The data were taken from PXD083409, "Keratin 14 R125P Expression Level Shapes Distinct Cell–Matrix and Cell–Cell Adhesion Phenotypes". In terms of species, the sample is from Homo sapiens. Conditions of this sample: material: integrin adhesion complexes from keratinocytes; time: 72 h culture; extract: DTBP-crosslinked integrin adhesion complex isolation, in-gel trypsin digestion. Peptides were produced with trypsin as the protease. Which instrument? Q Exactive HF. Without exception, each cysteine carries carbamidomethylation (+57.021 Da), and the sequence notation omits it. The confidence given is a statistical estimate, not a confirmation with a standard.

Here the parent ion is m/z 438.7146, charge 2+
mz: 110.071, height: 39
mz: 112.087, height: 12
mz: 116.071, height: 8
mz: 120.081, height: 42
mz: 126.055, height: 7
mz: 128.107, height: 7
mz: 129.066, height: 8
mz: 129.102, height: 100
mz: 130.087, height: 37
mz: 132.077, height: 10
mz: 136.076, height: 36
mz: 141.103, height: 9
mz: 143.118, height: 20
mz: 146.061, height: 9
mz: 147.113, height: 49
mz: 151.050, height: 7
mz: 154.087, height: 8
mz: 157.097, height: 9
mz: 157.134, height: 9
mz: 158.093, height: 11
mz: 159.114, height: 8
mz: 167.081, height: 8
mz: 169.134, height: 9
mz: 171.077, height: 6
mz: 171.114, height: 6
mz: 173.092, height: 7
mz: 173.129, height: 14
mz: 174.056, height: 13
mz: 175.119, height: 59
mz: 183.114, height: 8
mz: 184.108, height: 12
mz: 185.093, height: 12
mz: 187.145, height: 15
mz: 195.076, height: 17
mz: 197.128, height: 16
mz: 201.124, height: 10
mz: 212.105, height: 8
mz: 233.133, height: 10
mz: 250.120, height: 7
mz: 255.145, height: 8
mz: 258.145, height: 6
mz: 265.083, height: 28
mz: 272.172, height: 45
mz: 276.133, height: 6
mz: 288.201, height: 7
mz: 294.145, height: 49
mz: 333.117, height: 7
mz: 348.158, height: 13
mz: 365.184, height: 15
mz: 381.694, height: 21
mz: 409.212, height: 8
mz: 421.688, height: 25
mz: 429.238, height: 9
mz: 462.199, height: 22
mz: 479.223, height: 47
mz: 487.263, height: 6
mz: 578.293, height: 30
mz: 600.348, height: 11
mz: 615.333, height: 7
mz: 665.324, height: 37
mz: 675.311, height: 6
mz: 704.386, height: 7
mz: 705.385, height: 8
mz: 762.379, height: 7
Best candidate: NPSVNW[+31.9898]K [very likely]
Chemical formula: C38H57N11O13; Explained intensity: 37%; Cleavages seen: 6 of 6; Source protein: Exportin-2 (CSE1L, P55060); Organism: Homo sapiens
Matched peaks:
mz: 110.071, height: 39, label: ?
mz: 112.087, height: 12, label: ?
mz: 116.071, height: 8, label: ?
mz: 120.081, height: 42, label: ?
mz: 126.055, height: 7, label: ?
mz: 128.107, height: 7, label: ?
mz: 129.066, height: 8, label: ?
mz: 129.102, height: 100, label: y1-H2O
mz: 130.087, height: 37, label: y1-NH3
mz: 132.077, height: 10, label: ?
mz: 136.076, height: 36, label: ?
mz: 141.103, height: 9, label: ?
mz: 143.118, height: 20, label: ?
mz: 146.061, height: 9, label: ?
mz: 147.113, height: 49, label: y1
mz: 151.050, height: 7, label: ?
mz: 154.087, height: 8, label: ?
mz: 157.097, height: 9, label: ?
mz: 157.134, height: 9, label: ?
mz: 158.093, height: 11, label: ?
mz: 159.114, height: 8, label: ?
mz: 167.081, height: 8, label: ?
mz: 169.134, height: 9, label: ?
mz: 171.077, height: 6, label: ?
mz: 171.114, height: 6, label: ?
mz: 173.092, height: 7, label: ?
mz: 173.129, height: 14, label: ?
mz: 174.056, height: 13, label: ?
mz: 175.119, height: 59, label: ?
mz: 183.114, height: 8, label: ?
mz: 184.108, height: 12, label: a2
mz: 185.093, height: 12, label: ?
mz: 187.145, height: 15, label: ?
mz: 195.076, height: 17, label: b2-NH3
mz: 197.128, height: 16, label: ?
mz: 201.124, height: 10, label: ?
mz: 212.105, height: 8, label: b2
mz: 233.133, height: 10, label: ?
mz: 250.120, height: 7, label: ?
mz: 255.145, height: 8, label: ?
mz: 258.145, height: 6, label: ?
mz: 265.083, height: 28, label: ?
mz: 272.172, height: 45, label: ?
mz: 276.133, height: 6, label: ?
mz: 288.201, height: 7, label: ?
mz: 294.145, height: 49, label: ?
mz: 333.117, height: 7, label: ?
mz: 348.158, height: 13, label: y2-NH3
mz: 365.184, height: 15, label: y2
mz: 381.694, height: 21, label: y6 2+
mz: 409.212, height: 8, label: ?
mz: 421.688, height: 25, label: ?
mz: 429.238, height: 9, label: ?
mz: 462.199, height: 22, label: y3-NH3
mz: 479.223, height: 47, label: y3
mz: 487.263, height: 6, label: ?
mz: 578.293, height: 30, label: y4
mz: 600.348, height: 11, label: ?
mz: 615.333, height: 7, label: ?
mz: 665.324, height: 37, label: y5
mz: 675.311, height: 6, label: ?
mz: 704.386, height: 7, label: ?
mz: 705.385, height: 8, label: ?
mz: 762.379, height: 7, label: y6